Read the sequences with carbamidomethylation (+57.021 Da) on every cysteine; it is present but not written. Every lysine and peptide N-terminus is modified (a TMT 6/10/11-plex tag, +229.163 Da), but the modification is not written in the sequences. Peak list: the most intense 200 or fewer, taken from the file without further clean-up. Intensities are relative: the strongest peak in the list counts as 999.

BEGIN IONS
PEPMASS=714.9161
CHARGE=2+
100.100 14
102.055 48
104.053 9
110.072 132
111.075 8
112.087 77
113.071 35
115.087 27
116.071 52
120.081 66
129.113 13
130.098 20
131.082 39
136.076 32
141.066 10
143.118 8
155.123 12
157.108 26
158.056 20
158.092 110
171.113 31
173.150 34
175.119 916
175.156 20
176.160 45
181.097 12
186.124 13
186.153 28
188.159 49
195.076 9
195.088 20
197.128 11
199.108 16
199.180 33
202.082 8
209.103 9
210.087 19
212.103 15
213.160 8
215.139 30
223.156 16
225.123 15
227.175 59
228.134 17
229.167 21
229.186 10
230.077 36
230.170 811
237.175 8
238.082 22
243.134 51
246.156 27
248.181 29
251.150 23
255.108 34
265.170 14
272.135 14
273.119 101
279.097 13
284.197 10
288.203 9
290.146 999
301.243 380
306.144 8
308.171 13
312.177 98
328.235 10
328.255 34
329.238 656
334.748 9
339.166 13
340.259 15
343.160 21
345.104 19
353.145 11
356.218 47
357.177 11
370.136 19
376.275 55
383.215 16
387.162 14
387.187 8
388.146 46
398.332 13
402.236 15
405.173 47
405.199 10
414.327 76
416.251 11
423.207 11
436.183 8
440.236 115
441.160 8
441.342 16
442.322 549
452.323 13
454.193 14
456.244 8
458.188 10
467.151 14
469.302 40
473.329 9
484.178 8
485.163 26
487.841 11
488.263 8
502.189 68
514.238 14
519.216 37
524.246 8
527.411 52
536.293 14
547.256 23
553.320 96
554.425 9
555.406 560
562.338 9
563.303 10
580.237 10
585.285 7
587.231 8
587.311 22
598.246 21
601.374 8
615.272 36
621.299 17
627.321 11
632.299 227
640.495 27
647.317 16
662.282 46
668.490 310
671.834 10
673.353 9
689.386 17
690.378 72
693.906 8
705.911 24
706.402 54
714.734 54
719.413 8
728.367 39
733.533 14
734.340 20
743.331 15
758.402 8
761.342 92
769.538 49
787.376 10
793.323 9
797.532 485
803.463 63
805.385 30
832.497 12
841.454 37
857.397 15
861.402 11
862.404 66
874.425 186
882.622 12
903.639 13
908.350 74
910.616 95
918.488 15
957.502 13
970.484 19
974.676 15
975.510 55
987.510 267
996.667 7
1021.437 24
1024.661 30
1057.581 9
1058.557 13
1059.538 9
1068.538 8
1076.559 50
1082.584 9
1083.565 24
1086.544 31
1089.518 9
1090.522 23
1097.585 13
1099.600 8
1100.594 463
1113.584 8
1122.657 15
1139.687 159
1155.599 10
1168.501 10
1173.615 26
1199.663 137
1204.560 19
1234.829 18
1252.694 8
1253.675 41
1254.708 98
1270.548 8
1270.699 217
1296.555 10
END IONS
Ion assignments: 175.119 [y1+] | 290.146 [y2+] | 405.173 [y3+] | 519.216 [y4+] | 632.299 [y5+] | 761.342 [y6+] | 874.425 [y7+] | 987.510 [y8+] | 1100.594 [y9+] | 329.238 [b1+] | 442.322 [b2+] | 555.406 [b3+] | 668.490 [b4+] | 797.532 [b5+] | 910.616 [b6+] | 1024.661 [b7+] | 1139.687 [b8+] | 1254.708 [b9+] | 157.108 [y1-H2O+] | 158.092 [y1-NH3+] | 272.135 [y2-H2O+] | 273.119 [y2-NH3+] | 387.162 [y3-H2O+] | 388.146 [y3-NH3+] | 502.189 [y4-NH3+] | 615.272 [y5-NH3+] | 743.331 [y6-H2O+] | 857.397 [y7-NH3+] | 970.484 [y8-NH3+] | 1082.584 [y9-H2O+] | 1083.565 [y9-NH3+] | 1122.657 [b8-NH3+] | 301.243 [a1+] | 414.327 [a2+] | 527.411 [a3+] | 640.495 [a4+] | 769.538 [a5+] | 882.622 [a6+] | 996.667 [a7+] | 705.911 [p-H2O++] | 706.402 [p-NH3++] | 199.180 [int(II-CO)] | 202.082 [int(ND-CO)] | 215.139 [int(IE-CO)] | 225.123 [int(IE-H2O)] | 227.175 [int(II)] | 228.134 [int(LN)] | 230.077 [int(ND)] | 243.134 [int(IE)] | 339.166 [int(ELN-H2O)] | 340.259 [int(III)] | 343.160 [int(LND)] | 345.104 [int(NDD)] | 356.218 [int(IIE)] | 357.177 [int(ELN)] | 458.188 [int(LNDD)] | 469.302 [int(IIIE)] | 102.055 [Imm-E] | 112.087 [Imm-R-NH3] | 129.113 [Imm-R] | 230.170 [cleaved tag]
Call: VIIIELNDDR
Posterior probability: 99%
Chemical formula: C60[13C]4H110N15[15N]O20 | Precursor mass error: -0.7 ppm | Share of listed intensity explained: 72% | Backbone bonds with an ion: 9 of 9 | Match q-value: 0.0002 | Protein's organism: Staphylococcus aureus | Observed mass: 1427.818 Da | Stretches of unproven order: none

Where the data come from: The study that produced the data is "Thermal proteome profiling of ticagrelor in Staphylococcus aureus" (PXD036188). This one is from Staphylococcus aureus. The sample: tmt mix: ticagrelor doses and temperatures (2D thermal proteome profiling). Protease for the digest: trypsin. Mass spectrometer: Q Exactive.